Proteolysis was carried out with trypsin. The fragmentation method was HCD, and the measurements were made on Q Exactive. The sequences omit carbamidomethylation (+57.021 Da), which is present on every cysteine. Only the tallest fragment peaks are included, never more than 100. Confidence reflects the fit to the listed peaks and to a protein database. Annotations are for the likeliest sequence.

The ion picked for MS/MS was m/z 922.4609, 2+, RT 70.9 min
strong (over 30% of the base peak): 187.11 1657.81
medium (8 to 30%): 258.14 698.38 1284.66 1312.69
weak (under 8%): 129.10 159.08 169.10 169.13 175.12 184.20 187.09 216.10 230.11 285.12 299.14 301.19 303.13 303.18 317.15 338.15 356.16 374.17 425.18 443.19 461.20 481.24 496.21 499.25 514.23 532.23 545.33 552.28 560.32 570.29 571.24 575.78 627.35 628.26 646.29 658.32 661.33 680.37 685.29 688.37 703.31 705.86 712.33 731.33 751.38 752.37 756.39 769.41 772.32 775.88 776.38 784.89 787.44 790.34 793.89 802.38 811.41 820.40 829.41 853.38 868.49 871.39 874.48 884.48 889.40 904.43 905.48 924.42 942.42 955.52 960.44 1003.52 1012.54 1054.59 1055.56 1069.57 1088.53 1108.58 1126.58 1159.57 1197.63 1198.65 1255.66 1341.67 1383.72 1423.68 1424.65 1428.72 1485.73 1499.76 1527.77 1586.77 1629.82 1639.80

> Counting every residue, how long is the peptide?
The peptide is 22 residues long.

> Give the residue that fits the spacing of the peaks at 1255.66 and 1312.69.
The gap amounts to 57.03; the matching residue is glycine (G) at residue mass 57.02.

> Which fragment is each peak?
187.11 [y2], 258.14 [y3], 756.39 [y8], 884.48 [y9], 955.52 [y10], 1054.59 [y11], 1198.65 [y13], 1255.66 [y14], 1312.69 [y15], 1383.72 [y16], 1527.77 [y18], 159.08 [b2], 230.11 [b3], 317.15 [b4], 374.17 [b5], 461.20 [b6], 532.23 [b7], 646.29 [b9], 703.31 [b10], 790.34 [b11], 889.40 [b12], 960.44 [b13], 1088.53 [b14], 1284.66 [b16], 1485.73 [b18], 1586.77 [b19], 793.89 [b19++], 1657.81 [b20], 829.41 [b20++], 169.10 [y2-H2O], 299.14 [b4-H2O], 356.16 [b5-H2O], 443.19 [b6-H2O], 514.23 [b7-H2O], 571.24 [b8-H2O], 628.26 [b9-H2O], 685.29 [b10-H2O], 772.32 [b11-H2O], 871.39 [b12-H2O], 942.42 [b13-H2O], 784.89 [b19-H2O++], 1639.80 [b20-H2O], 820.40 [b20-H2O++], 1629.82 [a20], 216.10 [int(NT)], 285.12 [int(SNT-H2O)], 303.13 [int(SNT)], 499.25 [int(PVSNT)], 570.29 [int(PVSNTA)]

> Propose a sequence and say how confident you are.
SAASGSAGGGSVAKPVSNTAPA (prob. 99%)

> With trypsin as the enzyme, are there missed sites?
None present.

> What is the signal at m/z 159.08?
m/z 159.08 is b2: the first 2 residues (SA), charge 1+.